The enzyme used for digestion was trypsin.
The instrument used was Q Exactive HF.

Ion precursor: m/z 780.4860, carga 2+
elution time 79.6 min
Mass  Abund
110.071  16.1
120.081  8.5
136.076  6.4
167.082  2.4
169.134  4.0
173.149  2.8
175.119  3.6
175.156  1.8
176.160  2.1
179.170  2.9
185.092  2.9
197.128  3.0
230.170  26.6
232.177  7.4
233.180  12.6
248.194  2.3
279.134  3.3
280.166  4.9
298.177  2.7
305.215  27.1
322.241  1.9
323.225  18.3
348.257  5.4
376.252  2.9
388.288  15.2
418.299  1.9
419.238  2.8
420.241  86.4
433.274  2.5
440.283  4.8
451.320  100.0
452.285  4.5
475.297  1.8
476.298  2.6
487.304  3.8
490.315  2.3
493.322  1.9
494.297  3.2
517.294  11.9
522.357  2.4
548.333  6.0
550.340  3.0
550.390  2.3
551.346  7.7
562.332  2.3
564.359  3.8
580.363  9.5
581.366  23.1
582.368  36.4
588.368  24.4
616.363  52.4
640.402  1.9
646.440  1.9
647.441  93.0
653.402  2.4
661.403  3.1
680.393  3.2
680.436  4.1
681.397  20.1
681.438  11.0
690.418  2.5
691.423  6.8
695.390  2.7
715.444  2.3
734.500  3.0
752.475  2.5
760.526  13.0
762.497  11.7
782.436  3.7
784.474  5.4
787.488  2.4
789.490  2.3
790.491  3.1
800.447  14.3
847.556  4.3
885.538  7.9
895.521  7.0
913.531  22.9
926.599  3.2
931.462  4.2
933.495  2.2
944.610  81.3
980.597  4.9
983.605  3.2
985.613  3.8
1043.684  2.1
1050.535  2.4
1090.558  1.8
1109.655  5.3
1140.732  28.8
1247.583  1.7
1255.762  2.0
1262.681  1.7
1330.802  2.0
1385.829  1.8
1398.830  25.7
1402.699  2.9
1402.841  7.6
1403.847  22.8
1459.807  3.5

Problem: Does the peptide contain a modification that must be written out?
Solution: Affirmative: a TMTpro tag on the N-terminus and a TMTpro tag on K9.

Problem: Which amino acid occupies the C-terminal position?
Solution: Lysine [K].

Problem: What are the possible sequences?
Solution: (tmtpro)-DPVPSLPVK(tmtpro) (confidence 99%)

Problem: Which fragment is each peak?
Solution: {"y1+": 451.320, "y2+": 550.390, "y3+": 647.441, "y4+": 760.526, "y5+": 847.556, "y6+": 944.610, "y7+": 1043.684, "y8+": 1140.732, "b1+": 420.241, "b2+": 517.294, "b3+": 616.363, "b5+": 800.447, "b6+": 913.531, "b8+": 1109.655, "y6-H2O+": 926.599, "b5-H2O+": 782.436, "b6-H2O+": 895.521, "a3+": 588.368, "a6+": 885.538, "int. PS-H2O": 167.082, "int. PV-CO": 169.134, "int. PS": 185.092, "int. PV": 197.128, "int. PSL-H2O": 280.166, "int. PSL": 298.177, "int. PVPSL": 494.297, "tag ion": 305.215}

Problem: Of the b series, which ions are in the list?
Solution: b1, b2, b3, b5, b6 and b8.